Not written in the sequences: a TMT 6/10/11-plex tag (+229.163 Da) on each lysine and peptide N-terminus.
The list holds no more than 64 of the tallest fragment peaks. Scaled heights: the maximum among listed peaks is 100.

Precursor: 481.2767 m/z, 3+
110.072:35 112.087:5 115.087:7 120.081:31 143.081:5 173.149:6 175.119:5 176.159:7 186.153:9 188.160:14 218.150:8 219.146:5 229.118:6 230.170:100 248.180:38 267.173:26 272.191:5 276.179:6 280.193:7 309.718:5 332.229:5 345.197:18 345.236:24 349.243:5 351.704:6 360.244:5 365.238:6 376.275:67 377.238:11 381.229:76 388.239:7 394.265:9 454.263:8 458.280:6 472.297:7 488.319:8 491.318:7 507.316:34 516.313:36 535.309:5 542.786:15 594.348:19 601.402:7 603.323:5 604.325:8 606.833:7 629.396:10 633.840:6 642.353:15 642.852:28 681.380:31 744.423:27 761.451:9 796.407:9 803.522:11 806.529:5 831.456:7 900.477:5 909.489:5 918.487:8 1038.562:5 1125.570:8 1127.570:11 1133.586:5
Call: FRLDSSMK
Certainty: 99%
PTMs: only the fixed ones; Molecular formula: C58[13C]8H110N14[15N]2O17S; Theoretical neutral mass: 1440.8165 Da; Precursor mass error: -5.7 ppm; Matched intensity: 55%; Cleavages seen: 7 of 7; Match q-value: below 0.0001
Peak labels:
immonium R-NH3 112.087
immonium F 120.081
LD internal 229.118
intact tag 230.170
b2 2+ 267.173
a1 349.243
y1 376.275
b1 377.238
b4 2+ 381.229
y2 507.316
b2-NH3 516.313
y3 594.348
b3-NH3 629.396
y4 681.380
b4-NH3 744.423
b4 761.451
y5 796.407
b5-NH3 831.456
y6 909.489
b6-NH3 918.487

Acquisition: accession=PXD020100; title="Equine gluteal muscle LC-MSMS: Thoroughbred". The sample was obtained from Equus caballus. Sample details: strain: Thoroughbred; material: gluteus medius muscle; mixed groups: 5 RER-susceptible and 5 control horses in one TMT11 multiplex. Digestion of the proteins employed trypsin. The measurements were made on Q Exactive HF.